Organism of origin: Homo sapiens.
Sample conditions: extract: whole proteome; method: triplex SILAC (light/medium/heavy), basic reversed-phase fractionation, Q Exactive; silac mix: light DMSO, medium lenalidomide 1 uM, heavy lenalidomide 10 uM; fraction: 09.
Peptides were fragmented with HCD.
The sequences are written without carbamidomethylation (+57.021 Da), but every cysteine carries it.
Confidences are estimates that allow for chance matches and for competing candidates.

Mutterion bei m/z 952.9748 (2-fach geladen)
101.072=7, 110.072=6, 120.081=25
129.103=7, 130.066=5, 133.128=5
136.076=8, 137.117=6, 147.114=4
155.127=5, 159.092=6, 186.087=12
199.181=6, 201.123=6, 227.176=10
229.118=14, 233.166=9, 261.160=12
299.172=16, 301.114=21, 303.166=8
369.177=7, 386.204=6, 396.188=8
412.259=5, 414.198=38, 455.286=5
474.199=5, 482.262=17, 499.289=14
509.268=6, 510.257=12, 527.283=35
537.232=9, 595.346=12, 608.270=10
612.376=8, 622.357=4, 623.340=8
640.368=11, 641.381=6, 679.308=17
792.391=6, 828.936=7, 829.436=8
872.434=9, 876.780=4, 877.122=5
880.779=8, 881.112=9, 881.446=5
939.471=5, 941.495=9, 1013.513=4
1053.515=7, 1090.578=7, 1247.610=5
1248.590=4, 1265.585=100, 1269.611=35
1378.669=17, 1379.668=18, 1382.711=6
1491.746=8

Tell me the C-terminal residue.
The residue is lysine (K).

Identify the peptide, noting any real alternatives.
{"LDGQLLPDNFIAACTEK": "99%"}

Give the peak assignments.
1265.585: y11; 414.198: b4; 527.283: b5; 120.081: immonium F; 301.114: internal DGQ; 1379.668: y12 M+1; 679.308: y6; 1378.669: y12; 299.172: internal GQL; 499.289: a5; 229.118: b2; 186.087: internal GQ; 510.257: b5-NH3; 261.160: internal FI; 640.368: b6; 608.270: y5; 227.176: internal LL; 537.232: y4; 233.166: internal FI-CO; 623.340: b6-NH3; 1491.746: y13; 396.188: b4-H2O; 612.376: a6; 101.072: immonium Q; 129.103: y1-H2O; 199.181: internal LL-CO; 792.391: y7; 201.123: a2; 386.204: a4; 509.268: b5-H2O; 412.259: internal GQLL; 474.199: internal PDNF; 622.357: b6-H2O; 147.114: y1

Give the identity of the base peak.
Ion y11 is the peak at m/z 1265.585: the last 11 residues (PDNFIAACTEK), charge 1+.

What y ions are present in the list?
y1, y4, y5, y6, y7, y11, y12 and y13.

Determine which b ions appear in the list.
b2, b4, b5 and b6.